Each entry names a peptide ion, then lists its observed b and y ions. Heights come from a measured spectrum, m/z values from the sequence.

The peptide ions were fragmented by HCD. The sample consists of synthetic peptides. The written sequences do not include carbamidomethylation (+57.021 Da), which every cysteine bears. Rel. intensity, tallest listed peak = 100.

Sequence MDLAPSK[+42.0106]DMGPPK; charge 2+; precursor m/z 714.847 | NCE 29
-----
#1 147.113 = 1% "y1"
#2 244.166 = 15% "y2"
#3 247.075 = 26% "b2"
#4 341.218 = 8% "y3"
#5 360.159 = 44% "b3"
#6 398.240 = 5% "y4"
#7 431.196 = 8% "b4"
#8 499.752 = 51% "y9++"
#9 529.280 = 6% "y5"
#10 535.271 = 11% "y10++"
#11 644.307 = 3% "y6"
#12 814.413 = 3% "y7"
#13 901.445 = 6% "y8"
#14 998.498 = 100% "y9"
#15 1069.535 = 15% "y10"
#16 1182.619 = 3% "y11"
#17 1297.646 = 2% "y12"
-----

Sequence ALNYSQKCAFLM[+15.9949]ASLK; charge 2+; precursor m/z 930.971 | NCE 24
-----
#1 147.113 = 39% "y1"
#2 185.128 = 11% "b2"
#3 260.197 = 21% "y2"
#4 299.171 = 64% "b3"
#5 347.229 = 21% "y3"
#6 418.266 = 46% "y4"
#7 462.235 = 18% "b4"
#8 565.301 = 25% "y5"
#9 677.325 = 29% "b6"
#10 678.385 = 32% "y6"
#11 700.357 = 25% "y12++"
#12 722.342 = 29% "b12++"
#13 781.889 = 43% "y13++"
#14 805.420 = 29% "b7"
#15 825.454 = 32% "y7"
#16 838.910 = 100% "y14++"
#17 857.918 = 21% "b15++"
#18 895.452 = 39% "y15++"
#19 896.491 = 29% "y8"
#20 1056.522 = 75% "y9"
#21 1183.556 = 32% "b10"
#22 1184.617 = 50% "y10"
#23 1296.641 = 21% "b11"
#24 1312.675 = 36% "y11"
#25 1399.707 = 61% "y12"
#26 1514.713 = 18% "b13"
-----

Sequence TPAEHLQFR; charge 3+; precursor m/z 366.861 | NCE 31
-----
#1 175.119 = 44% "y1"
#2 199.108 = 10% "b2"
#3 282.169 = 4% "y4++"
#4 322.187 = 40% "y2"
#5 350.698 = 100% "y5++"
#6 389.198 = 3% "b7++"
#7 415.219 = 24% "y6++"
#8 450.246 = 88% "y3"
#9 450.738 = 84% "y7++"
#10 499.264 = 39% "y8++"
#11 563.330 = 89% "y4"
#12 700.389 = 51% "y5"
#13 829.432 = 24% "y6"
#14 900.469 = 27% "y7"
-----

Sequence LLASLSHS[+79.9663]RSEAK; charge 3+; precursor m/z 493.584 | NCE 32
-----
#1 147.113 = 53% "y1"
#2 218.150 = 52% "y2"
#3 227.175 = 60% "b2"
#4 491.211 = 16% "y8++"
#5 547.753 = 13% "y9++"
#6 590.326 = 9% "y5"
#7 591.269 = 24% "y10++"
#8 626.788 = 100% "y11++"
#9 666.819 = 9% "b12++"
#10 683.330 = 33% "y12++"
#11 889.418 = 31% "b8"
#12 981.415 = 8% "y8"
-----